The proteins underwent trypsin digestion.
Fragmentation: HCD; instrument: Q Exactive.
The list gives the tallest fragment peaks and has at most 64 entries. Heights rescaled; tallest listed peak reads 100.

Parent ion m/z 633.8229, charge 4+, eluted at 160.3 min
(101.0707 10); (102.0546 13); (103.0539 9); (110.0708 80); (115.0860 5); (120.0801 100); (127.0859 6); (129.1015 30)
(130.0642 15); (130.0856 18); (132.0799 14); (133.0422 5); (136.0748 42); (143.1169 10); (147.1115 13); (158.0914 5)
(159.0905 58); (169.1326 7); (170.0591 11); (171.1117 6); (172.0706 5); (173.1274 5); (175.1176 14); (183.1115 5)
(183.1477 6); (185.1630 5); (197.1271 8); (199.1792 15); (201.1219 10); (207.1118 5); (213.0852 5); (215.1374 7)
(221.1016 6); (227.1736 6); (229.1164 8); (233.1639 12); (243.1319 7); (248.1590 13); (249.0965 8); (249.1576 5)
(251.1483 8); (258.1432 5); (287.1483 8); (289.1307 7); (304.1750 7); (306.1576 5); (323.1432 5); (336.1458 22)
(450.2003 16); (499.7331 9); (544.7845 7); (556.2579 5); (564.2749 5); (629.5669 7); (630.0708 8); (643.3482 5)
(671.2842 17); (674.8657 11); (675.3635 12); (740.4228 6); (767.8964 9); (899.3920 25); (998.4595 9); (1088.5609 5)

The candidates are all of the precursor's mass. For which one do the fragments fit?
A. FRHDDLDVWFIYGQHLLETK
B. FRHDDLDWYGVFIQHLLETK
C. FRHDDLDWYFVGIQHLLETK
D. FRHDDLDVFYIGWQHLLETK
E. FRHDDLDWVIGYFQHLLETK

Best fit: A
Matched fragment ions of the b and y series: 15 for A, 9 for B, 9 for C, 12 for D and 10 for E.

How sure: 0.99
What each peak is:
101.0707: imm(Q)
102.0546: imm(E)
110.0708: imm(H)
120.0801: imm(F)
129.1015: y1-H2O
130.0856: y1-NH3
136.0748: imm(Y)
147.1115: y1
159.0905: imm(W)
199.1792: LL-CO internal
201.1219: DL-CO internal
215.1374: LE-CO internal
227.1736: LL internal
229.1164: DL internal
243.1319: LE internal
248.1590: y2
251.1483: HL internal
287.1483: b2-NH3
304.1750: b2
323.1432: GQH internal
336.1458: b5(2+)
450.2003: b7(2+)
499.7331: b8(2+)
544.7845: y9(2+)
556.2579: b4
671.2842: b5
674.8657: y11(2+)
675.3635: y11(2+) 13C
740.4228: y6
767.8964: y12(2+)
899.3920: b7
998.4595: b8
1088.5609: y9